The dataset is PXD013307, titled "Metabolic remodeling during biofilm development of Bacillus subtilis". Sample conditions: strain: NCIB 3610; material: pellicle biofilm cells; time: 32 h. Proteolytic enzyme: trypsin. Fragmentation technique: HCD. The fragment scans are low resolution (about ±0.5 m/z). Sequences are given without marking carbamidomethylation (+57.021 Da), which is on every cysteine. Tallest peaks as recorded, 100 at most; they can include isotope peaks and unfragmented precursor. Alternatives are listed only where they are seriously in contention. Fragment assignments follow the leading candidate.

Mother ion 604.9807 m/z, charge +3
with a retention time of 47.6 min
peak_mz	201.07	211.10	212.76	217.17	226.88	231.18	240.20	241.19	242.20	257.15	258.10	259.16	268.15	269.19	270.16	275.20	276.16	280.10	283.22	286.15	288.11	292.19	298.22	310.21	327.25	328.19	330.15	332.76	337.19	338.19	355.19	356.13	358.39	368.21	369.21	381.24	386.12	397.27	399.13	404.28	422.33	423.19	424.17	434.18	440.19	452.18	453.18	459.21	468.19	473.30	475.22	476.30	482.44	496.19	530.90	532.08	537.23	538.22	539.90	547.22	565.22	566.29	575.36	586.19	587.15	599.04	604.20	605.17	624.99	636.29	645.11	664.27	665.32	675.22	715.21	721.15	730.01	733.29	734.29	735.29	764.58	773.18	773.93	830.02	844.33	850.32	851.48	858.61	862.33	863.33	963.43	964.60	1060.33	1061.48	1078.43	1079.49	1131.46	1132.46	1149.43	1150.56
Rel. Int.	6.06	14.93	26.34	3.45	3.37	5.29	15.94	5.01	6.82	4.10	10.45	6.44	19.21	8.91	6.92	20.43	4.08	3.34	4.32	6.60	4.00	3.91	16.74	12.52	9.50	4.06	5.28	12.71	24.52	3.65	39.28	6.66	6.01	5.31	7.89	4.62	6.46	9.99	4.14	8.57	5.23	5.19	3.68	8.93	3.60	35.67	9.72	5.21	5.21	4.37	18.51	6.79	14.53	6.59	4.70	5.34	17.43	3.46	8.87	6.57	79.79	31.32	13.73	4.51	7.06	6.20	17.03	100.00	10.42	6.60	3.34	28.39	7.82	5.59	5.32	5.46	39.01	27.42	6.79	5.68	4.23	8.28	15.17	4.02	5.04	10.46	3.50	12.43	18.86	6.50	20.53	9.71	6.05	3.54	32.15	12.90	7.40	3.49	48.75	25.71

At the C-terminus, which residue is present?
K, that is, lysine.

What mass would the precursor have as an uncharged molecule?
In daltons, 1811.920, from (m/z − 1.00728) × 3.

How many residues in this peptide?
Residues: 17.

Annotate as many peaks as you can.
275.20 is y2 | 404.28 is y3 | 475.22 is y4 | 733.29 is y6 | 862.33 is y7 | 963.43 is y8 | 482.44 is y8^2 | 1078.43 is y9 | 539.90 is y9^2 | 1149.43 is y10 | 575.36 is y10^2 | 624.99 is y11^2 | 730.01 is y13^2 | 773.18 is y14^2 | 830.02 is y15^2 | 858.61 is y16^2 | 268.15 is b3 | 355.19 is b4 | 452.18 is b5 | 565.22 is b6 | 664.27 is b7 | 368.21 is b8^2 | 850.32 is b9 | 257.15 is y2-H2O | 258.10 is y2-NH3 | 844.33 is y7-H2O | 1131.46 is y10-H2O | 337.19 is b4-H2O | 434.18 is b5-H2O | 547.22 is b6-H2O | 240.20 is a3 | 537.23 is a6 | 356.13 is b4 M+1 | 453.18 is b5 M+1 | 566.29 is b6 M+1 | 665.32 is b7 M+1 | 734.29 is y6 M+1 | 851.48 is b9 M+1 | 863.33 is y7 M+1 | 964.60 is y8 M+1 | 1079.49 is y9 M+1 | 1150.56 is y10 M+1

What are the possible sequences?
  PGISPIVADTEEEAEKK (prob. 99%)

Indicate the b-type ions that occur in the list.
b3, b4, b5, b6, b7, b8 and b9.